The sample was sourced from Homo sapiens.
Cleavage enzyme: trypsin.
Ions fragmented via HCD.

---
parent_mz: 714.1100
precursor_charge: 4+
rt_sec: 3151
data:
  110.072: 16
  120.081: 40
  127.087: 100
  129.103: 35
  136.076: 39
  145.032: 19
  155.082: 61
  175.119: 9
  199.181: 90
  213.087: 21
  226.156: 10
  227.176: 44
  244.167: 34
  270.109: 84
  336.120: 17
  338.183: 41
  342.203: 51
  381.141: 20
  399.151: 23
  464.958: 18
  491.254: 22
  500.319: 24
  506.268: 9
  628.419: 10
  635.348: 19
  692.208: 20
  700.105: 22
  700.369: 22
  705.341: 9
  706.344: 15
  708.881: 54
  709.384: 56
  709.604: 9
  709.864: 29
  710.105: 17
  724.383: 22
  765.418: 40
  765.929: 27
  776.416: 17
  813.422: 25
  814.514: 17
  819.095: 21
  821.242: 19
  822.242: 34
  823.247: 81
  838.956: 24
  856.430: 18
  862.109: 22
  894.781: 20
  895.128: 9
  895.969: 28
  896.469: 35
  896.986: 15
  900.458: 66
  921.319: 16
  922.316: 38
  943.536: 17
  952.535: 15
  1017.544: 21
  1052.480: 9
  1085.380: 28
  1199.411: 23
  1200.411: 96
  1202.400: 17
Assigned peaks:
244.17	y2 +PK
500.32	y4 +KQ
628.42	y5 +K
814.51	y7 +SV
635.35	y10 2+ +YYE
708.88	y11 2+ +F
765.42	y12 2+ +L
838.96	y13 2+ +F
895.97	y14 2+ +N
819.10	y20 3+
862.11	y21 3+ +E
900.46	y22 3+ +D
155.08	b2 +GP
270.11	b3 +D
399.15	b4 +E
129.10	y1-H2O
226.16	y2-H2O
700.37	y11-NH3 2+
381.14	b4-H2O
127.09	a2
709.60	precursor-H2O 4+
213.09	internal PD
110.07	immonium H
120.08	immonium F
136.08	immonium Y
709.38	y11 2+ M+1
896.47	y14 2+ M+1
Candidates:
- GPDEEGVHEINFLFYYESVKKQPK 99%
Elemental formula: C132H193N31O40
Precursor error: +3.1 ppm
Bond coverage: 12 of 23
Source protein: Trafficking protein particle complex subunit 8 (TRAPPC8, Q9Y2L5)
Organism: Homo sapiens
Precursor neutral mass: 2852.411 Da
Residues whose order the peaks leave open: G1-P2, E5-I10, Y15-E17, S18-V19, K21-Q22, P23-K24